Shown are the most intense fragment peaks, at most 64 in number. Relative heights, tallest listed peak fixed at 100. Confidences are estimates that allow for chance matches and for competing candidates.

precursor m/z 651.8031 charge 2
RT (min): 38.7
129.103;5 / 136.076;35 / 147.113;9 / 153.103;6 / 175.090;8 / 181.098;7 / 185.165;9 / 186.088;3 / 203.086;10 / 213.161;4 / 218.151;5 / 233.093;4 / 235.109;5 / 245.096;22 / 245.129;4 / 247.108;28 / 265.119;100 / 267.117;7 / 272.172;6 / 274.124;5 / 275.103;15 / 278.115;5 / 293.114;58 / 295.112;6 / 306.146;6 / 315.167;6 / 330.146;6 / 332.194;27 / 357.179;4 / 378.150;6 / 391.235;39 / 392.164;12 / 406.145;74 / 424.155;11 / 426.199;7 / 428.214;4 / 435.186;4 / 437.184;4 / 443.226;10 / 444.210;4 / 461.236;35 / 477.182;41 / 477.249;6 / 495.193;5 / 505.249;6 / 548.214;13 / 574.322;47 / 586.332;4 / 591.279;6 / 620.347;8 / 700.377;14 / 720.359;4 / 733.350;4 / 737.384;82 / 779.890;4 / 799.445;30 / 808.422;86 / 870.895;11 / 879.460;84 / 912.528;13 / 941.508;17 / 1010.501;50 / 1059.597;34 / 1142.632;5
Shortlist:
1. EYMAAYIENAK, 0.99
Precursor error: -3.5 ppm | Bonds covered: 9 of 10 | Protein match: COP9 signalosome complex subunit 5 (COPS5, Q92905) | Protein positions: 115-125 | Taxon: Homo sapiens | Observed mass: 1301.592 Da | Residues whose order the peaks leave open: E1-Y2
Peak identities: y1-H2O 129.10 | imm(Y) 136.08 | y1 147.11 | int. MA-CO 175.09 | int. NA 186.09 | int. MA 203.09 | y2 218.15 | int. AY 235.11 | a2 265.12 | int. YM-CO 267.12 | int. MAA 274.12 | b2-H2O 275.10 | b2 293.11 | int. YM 295.11 | int. AAY 306.15 | y3-NH3 315.17 | y3 332.19 | int. IEN 357.18 | b3-H2O 406.15 | b3 424.16 | int. IENA 428.21 | int. YMAA 437.18 | y4-H2O 443.23 | y4-NH3 444.21 | y4 461.24 | b4-H2O 477.18 | b4 495.19 | b5-H2O 548.21 | y5 574.32 | y6-NH3 720.36 | y6 737.38 | y7 808.42 | y8 879.46 | y9 1010.50

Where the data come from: Sample species: Homo sapiens. Fragmentation | HCD.